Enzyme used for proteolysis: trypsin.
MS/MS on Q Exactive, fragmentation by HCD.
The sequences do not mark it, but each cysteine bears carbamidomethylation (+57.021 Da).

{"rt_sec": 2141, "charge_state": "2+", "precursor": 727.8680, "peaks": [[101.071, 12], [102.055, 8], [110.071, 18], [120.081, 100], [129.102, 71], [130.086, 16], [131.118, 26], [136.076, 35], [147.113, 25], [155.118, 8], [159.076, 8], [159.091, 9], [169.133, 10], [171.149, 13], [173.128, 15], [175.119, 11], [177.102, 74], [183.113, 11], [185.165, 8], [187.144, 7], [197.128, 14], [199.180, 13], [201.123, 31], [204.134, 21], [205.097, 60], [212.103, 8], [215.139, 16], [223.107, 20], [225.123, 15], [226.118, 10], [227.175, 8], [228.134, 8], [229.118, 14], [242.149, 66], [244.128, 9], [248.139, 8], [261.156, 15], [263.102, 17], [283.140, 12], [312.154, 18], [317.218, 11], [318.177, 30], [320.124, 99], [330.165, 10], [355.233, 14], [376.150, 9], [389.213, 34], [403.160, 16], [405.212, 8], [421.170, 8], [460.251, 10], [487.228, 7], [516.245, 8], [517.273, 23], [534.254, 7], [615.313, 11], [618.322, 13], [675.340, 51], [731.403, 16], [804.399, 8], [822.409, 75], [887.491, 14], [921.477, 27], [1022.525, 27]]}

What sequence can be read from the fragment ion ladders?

The precursor ion (m/z 727.8680, charge 2+) has a neutral mass of 1453.721 Da.

The y-ion series, read from the C-terminus, with a start of 19.018 (water plus a proton):
y1 147.113: +128.095 = K
y2 261.156: +114.043 = N
y3 318.177: +57.021 = G
y4 389.213: +71.036 = A
y5 460.251: +71.038 = A
y6 517.273: +57.022 = G
y7 618.322: +101.049 = T
y8 675.340: +57.018 = G
y9 822.409: +147.069 = F
y10 921.477: +99.068 = V
y11 1022.525: +101.048 = T
The gap from the last y ion to the whole peptide (MH+) is 432.20, which corresponds to a gap, not read here

b series, read from the N-terminus, beginning at a proton (1.007):
b2 205.097: +204.090 = a gap (could be F + G, in either order)
b3 320.124: +115.027 = D
b5 534.254: +214.130 = a gap (could be L/I + T, in either order)

Joining the ladders at b 320.124 and y 1022.525: 113.09 = L/I

Together the steps give [gap 204.090]DLTVFGTGAAGNK, with each open stretch written as its mass. Mass does not tell L from I, so L stands for either.

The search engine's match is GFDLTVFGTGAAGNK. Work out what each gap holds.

- GF: calculated 204.090, observed 204.090
Total: 1453.720 Da calculated, 1453.721 Da from the precursor.

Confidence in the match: high
Labelled peaks:
* 147.113 = y1 +K
* 261.156 = y2 +N
* 318.177 = y3 +G
* 389.213 = y4 +A
* 460.251 = y5 +A
* 517.273 = y6 +G
* 618.322 = y7 +T
* 675.340 = y8 +G
* 822.409 = y9 +F
* 921.477 = y10 +V
* 1022.525 = y11 +T
* 205.097 = b2 +GF
* 320.124 = b3 +D
* 534.254 = b5 +LT
* 129.102 = y1-H2O
* 130.086 = y1-NH3
* 244.128 = y2-NH3
* 804.399 = y9-H2O
* 516.245 = b5-H2O
* 615.313 = b6-H2O
* 177.102 = a2
* 159.076 = int. GT
* 173.128 = int. TV-CO
* 183.113 = int. TV-H2O
* 187.144 = int. LT-CO
* 197.128 = int. LT-H2O
* 201.123 = int. TV
* 215.139 = int. LT
* 229.118 = int. DL
* 263.102 = int. FD
* 312.154 = int. DLT-H2O
* 330.165 = int. DLT
* 405.212 = int. TVFG
* 120.081 = immonium F